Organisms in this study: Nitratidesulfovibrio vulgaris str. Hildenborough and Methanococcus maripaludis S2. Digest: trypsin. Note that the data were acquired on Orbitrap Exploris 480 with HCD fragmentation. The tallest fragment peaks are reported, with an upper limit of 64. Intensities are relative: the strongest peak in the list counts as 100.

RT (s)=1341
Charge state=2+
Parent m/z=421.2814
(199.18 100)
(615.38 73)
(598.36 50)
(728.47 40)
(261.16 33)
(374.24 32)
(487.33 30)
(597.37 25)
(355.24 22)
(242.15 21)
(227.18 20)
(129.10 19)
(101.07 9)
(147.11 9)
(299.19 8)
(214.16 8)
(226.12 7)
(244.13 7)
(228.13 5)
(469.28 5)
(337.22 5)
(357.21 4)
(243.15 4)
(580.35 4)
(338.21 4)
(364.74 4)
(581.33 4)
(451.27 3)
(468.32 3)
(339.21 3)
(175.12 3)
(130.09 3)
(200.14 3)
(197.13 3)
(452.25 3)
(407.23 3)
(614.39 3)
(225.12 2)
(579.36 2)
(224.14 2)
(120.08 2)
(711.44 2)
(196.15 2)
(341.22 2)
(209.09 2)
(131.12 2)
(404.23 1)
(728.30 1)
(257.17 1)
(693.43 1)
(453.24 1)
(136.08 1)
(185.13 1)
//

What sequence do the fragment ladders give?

The precursor appears at m/z 421.2814 with charge 2+; its neutral mass is 840.548 Da.

Series: y; read from: C-terminus; start: water plus a proton (19.018):
y1 147.11: +128.09 = K
y2 261.16: +114.05 = N
y3 374.24: +113.08 = L/I
y4 487.33: +113.09 = L/I
y5 615.38: +128.05 = Q
y6 728.47: +113.09 = L/I
Mass difference, last y ion to MH+: 113.09 = L/I

In the b series, reading runs from the N-terminus and begins at a proton (1.007):
b2 227.18: +226.17 = possibly L/I + L/I
b3 355.24: +128.06 = Q
b4 468.32: +113.08 = L/I
Gap from the last b ion to MH+ - H2O: 355.22 = a stretch that the mass alone does not identify

This spectrum was matched to IIQILNK, which has a computed mass of 840.543 Da. The mass differences alone cannot distinguish L from I.

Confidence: 0.99
Labelled peaks: a2 = 199.18, y5 = 615.38, y5-NH3 = 598.36, y6 = 728.47, y2 = 261.16, y3 = 374.24, y4 = 487.33, b3 = 355.24, IQ internal = 242.15, b2 = 227.18, y1-H2O = 129.10, Imm-Q = 101.07, y1 = 147.11, IQ-CO internal = 214.16, y2-NH3 = 244.13, LN internal = 228.13, QILN internal = 469.28, b3-H2O = 337.22, y3-NH3 = 357.21, y2-H2O = 243.15, b3-NH3 = 338.21, y6++ = 364.74, b4 = 468.32, y1-NH3 = 130.09, LN-CO internal = 200.14, y6-NH3 = 711.44, ILN internal = 341.22